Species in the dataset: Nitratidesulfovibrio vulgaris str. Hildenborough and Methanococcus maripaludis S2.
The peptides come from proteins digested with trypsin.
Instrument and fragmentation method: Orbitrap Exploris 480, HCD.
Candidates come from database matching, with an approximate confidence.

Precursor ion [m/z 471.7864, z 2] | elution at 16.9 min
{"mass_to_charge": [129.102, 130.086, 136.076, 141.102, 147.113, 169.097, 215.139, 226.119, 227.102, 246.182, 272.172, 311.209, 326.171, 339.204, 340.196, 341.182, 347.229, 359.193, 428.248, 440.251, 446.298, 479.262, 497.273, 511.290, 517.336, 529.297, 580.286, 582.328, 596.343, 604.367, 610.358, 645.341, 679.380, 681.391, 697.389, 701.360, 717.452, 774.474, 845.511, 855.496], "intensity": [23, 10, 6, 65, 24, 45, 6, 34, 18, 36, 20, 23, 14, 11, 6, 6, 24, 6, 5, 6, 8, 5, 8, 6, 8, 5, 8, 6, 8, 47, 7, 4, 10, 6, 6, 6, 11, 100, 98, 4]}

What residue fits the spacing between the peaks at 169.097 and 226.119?
The gap is 57.022, which matches glycine (G), residue mass 57.021.

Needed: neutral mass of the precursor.
941.558 Da, i.e. (m/z − 1.00728) × 2.

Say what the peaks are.
m/z 147.113: y1 +K
m/z 246.182: y2 +V
m/z 347.229: y3 +T
m/z 446.298: y4 +V
m/z 517.336: y5 +A
m/z 604.367: y6 +S
m/z 717.452: y7 +I
m/z 774.474: y8 +G
m/z 845.511: y9 +A
m/z 169.097: b2 +PA
m/z 226.119: b3 +G
m/z 339.204: b4 +I
m/z 497.273: b6 +SA
m/z 596.343: b7 +V
m/z 697.389: b8 +T
m/z 129.102: y1-H2O
m/z 130.086: y1-NH3
m/z 479.262: b6-H2O
m/z 679.380: b8-H2O
m/z 141.102: a2
m/z 311.209: a4
m/z 359.193: int. SAVT

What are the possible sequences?
PAGISAVTVK
Match confidence: very high
Other candidates: none close

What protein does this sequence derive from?
A-type ATP synthase subunit A (atpA, Q6LYE7, Methanococcus maripaludis), residues 542 to 551.

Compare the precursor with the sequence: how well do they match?
The calculated m/z comes out at 471.7846, for an error of +3.9 ppm.